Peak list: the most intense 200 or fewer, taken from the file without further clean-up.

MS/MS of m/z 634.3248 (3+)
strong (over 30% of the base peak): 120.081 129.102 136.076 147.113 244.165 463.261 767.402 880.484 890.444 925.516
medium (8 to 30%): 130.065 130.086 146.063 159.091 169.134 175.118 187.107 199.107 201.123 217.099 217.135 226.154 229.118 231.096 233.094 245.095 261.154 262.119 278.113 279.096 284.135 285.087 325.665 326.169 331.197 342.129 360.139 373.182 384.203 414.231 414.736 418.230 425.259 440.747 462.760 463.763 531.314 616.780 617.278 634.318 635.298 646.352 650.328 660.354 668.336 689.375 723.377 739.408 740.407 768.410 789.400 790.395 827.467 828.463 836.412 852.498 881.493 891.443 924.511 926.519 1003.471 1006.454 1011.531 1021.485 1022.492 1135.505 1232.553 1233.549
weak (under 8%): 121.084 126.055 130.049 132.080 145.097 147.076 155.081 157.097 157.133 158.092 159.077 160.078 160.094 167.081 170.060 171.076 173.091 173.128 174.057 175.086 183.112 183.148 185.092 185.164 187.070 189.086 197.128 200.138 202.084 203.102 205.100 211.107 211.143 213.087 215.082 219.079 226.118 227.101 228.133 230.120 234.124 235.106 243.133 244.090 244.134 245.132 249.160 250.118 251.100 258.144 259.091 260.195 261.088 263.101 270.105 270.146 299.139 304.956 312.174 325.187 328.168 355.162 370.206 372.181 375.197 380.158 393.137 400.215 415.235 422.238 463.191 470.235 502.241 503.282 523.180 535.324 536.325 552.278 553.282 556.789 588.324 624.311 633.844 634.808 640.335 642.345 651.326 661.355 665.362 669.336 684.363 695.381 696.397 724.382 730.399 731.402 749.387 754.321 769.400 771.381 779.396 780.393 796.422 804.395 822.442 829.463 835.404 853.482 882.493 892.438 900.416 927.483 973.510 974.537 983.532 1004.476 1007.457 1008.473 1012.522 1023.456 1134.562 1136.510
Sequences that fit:
* SERPPTVLMTEELSSPK - 0.99
Mods: none
Elemental formula: C81H137N21O29S
Monoisotopic mass: 1899.9612 Da
Error: -4.5 ppm
Share of listed intensity explained: 38%
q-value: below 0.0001
Protein: F-actin-uncapping protein LRRC16A (Carmil1, Q6EDY6)
Position in protein: 1082-1098
Taxon: Mus musculus
Stretches of unproven order: S1-R3, P5-T6
Identified fragments: 147.113 [y1 +K], 244.165 [y2 +P], 331.197 [y3 +S], 418.230 [y4 +S], 531.314 [y5 +L], 660.354 [y6 +E], 789.400 [y7 +E], 890.444 [y8 +T], 1021.485 [y9 +M], 1134.562 [y10 +L], 373.182 [b3 +SER], 470.235 [b4 +P], 668.336 [b6 +PT], 767.402 [b7 +V], 384.203 [b7++], 880.484 [b8 +L], 440.747 [b8++], 1011.531 [b9 +M], 556.789 [b10++ +T], 129.102 [y1-H2O], 130.086 [y1-NH3], 226.154 [y2-H2O], 157.097 [y3-H2O++], 400.215 [y4-H2O], 642.345 [y6-H2O], 771.381 [y7-H2O], 1003.471 [y9-H2O], 502.241 [y9-H2O++], 650.328 [b6-H2O], 325.665 [b6-H2O++], 749.387 [b7-H2O], 375.197 [b7-H2O++], 189.086 [a2], 640.335 [a6], 739.408 [a7], 983.532 [a9], 342.129 [internal TEE-H2O], 360.139 [internal TEE], 651.326 [b6-H2O iso1], 661.355 [y6 iso1], 669.336 [b6 iso1], 740.407 [a7 iso1], 768.410 [b7 iso1], 881.493 [b8 iso1], 882.493 [b8 iso2], 891.443 [y8 iso1], 1004.476 [y9-H2O iso1], 1022.492 [y9 iso1]

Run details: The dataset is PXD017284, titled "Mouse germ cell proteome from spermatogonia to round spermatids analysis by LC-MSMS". Sample organism: Mus musculus. Conditions of this sample: material: male germ cells; time: round spermatids; fraction: fraction 1. For digestion, trypsin was used. Spectra were recorded on Q Exactive HF using HCD fragmentation.